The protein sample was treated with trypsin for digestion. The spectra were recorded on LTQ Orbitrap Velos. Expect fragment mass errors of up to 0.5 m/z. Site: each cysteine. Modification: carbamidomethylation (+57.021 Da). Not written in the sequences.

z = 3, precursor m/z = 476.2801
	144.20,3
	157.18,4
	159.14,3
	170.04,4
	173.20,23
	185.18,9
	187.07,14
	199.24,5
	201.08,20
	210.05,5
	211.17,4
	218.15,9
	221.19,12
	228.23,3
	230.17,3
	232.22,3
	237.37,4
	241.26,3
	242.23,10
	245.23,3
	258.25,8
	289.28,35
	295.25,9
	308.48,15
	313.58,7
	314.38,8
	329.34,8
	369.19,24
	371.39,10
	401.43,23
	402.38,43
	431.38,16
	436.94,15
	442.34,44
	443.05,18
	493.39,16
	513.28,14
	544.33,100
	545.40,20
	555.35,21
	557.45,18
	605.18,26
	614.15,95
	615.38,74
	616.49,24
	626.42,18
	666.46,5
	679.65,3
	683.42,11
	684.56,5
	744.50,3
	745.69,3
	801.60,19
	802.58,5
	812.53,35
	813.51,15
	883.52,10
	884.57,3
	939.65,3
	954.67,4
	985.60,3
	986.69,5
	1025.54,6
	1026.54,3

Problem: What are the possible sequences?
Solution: QLAELAGSRGRLR
Est. probability: 99%
Lower-ranked matches: n/a

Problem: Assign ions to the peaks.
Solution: [(242.23, "b2"), (295.25, "b3-H2O"), (401.43, "y7^2"), (436.94, "y8^2"), (442.34, "b4"), (493.39, "y9^2"), (555.35, "b5"), (626.42, "b6"), (666.46, "b7-NH3"), (683.42, "b7"), (684.56, "b7 13C"), (744.50, "y6"), (801.60, "y7"), (802.58, "y7 13C"), (985.60, "y9")]

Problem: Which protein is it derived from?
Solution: Mucosa-associated lymphoid tissue lymphoma translocation protein 1 homolog (Malt1, Q2TBA3), residues 62 to 74.

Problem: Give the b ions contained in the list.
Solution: b2, b4, b5, b6 and b7.

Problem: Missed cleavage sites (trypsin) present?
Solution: Missed after R9 and R11; count 2.